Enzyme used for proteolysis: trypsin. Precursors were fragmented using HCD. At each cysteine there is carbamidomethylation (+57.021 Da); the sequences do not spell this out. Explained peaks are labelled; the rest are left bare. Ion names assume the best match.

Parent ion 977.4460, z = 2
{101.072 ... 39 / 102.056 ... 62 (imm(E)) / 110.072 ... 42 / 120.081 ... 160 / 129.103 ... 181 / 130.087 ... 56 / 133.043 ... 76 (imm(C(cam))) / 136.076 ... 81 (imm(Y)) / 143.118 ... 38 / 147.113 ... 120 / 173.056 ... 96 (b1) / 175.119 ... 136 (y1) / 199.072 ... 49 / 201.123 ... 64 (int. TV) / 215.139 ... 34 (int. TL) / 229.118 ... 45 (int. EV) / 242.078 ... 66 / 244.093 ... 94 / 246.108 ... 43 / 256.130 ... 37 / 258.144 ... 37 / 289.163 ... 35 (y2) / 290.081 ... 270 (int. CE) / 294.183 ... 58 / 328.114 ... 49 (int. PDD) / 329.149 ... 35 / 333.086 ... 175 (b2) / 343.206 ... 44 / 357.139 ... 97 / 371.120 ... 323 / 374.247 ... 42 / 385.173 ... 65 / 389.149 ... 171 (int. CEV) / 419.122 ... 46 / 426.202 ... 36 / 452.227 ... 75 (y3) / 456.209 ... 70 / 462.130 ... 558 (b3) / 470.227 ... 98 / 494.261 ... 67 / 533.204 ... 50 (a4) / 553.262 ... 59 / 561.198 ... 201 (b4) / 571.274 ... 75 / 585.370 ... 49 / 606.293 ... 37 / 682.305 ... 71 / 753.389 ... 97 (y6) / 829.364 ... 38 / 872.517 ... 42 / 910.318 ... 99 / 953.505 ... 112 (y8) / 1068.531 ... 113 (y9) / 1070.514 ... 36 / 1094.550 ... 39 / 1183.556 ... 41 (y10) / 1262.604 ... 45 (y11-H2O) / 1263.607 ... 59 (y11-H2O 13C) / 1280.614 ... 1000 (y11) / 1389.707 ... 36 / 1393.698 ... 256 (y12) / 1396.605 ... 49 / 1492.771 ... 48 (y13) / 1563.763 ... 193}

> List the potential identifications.
[Carbamyl]-ECEVLPDDTVSTLYNR
Posterior probability: 99%
Competing matches: none

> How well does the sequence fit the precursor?
Referenced to the computed m/z of 977.4466, the error is -0.6 ppm.

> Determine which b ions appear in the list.
b1, b2, b3 and b4.